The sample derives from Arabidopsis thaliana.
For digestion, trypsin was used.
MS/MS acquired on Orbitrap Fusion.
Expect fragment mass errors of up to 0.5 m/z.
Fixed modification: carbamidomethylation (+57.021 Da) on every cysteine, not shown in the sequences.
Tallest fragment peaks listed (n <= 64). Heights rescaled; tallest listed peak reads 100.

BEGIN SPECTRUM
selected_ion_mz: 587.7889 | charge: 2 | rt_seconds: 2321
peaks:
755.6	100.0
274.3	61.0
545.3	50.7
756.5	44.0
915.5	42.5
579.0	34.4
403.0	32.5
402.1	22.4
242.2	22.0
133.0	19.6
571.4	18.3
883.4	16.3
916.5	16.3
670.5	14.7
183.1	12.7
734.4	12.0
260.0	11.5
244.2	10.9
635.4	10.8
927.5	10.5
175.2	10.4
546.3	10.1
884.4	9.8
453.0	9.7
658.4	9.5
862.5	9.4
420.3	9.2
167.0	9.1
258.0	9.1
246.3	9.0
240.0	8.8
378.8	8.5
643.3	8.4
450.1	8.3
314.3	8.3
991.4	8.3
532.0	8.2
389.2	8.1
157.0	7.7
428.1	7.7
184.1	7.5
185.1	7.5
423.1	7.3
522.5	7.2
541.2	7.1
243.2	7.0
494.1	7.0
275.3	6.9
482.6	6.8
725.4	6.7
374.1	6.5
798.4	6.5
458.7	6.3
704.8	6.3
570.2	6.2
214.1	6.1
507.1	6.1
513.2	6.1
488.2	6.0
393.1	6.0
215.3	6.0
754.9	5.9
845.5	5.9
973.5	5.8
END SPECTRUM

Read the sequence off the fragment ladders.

Since the precursor at m/z 587.7889 has charge 2+, its neutral mass is 1173.563 Da.

The y series goes from the C-terminus, and its starting value is water plus a proton (19.018):
y1 175.2: +156.2 = R
y2 274.3: +99.1 = V
y3 389.2: +114.9 = D
y4 488.2: +99.0 = V
y5 545.3: +57.1 = G
y6 658.4: +113.1 = L/I
y7 755.6: +97.2 = P
y8 915.5: +159.9 = C(+57.02)
MH+ minus the last y ion: 259.1 = a gap that may be C(+57.02) + V, or K/Q + M (this step gives no order)

b series, N-terminal residue first, counted from a proton (1.007):
b2 260.0: +259.0 = a gap that may be C(+57.02) + V, or K/Q + M (this step gives no order)
b3 420.3: +160.3 = C(+57.02)

What the steps support is [259.0 Da]CPLGVDVR; they leave the rest open. I and L are not distinguished.

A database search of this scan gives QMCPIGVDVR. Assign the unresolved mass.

The gap of 259.0 is QM, calculated 259.099.
Whole peptide: calculated 1173.563 Da, measured 1173.563.

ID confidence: almost certain, 99%
Peaks accounted for:
* 755.6 = y7
* 274.3 = y2
* 545.3 = y5
* 756.5 = y7 iso1
* 915.5 = y8
* 579.0 = p-H2O 2+
* 403.0 = b3-NH3
* 402.1 = b3-H2O
* 242.2 = b2-H2O
* 883.4 = b8-H2O
* 916.5 = y8 iso1
* 670.5 = b6-NH3
* 260.0 = b2
* 175.2 = y1
* 546.3 = y5 iso1
* 884.4 = b8-H2O iso1
* 658.4 = y6
* 420.3 = b3
* 389.2 = y3
* 488.2 = y4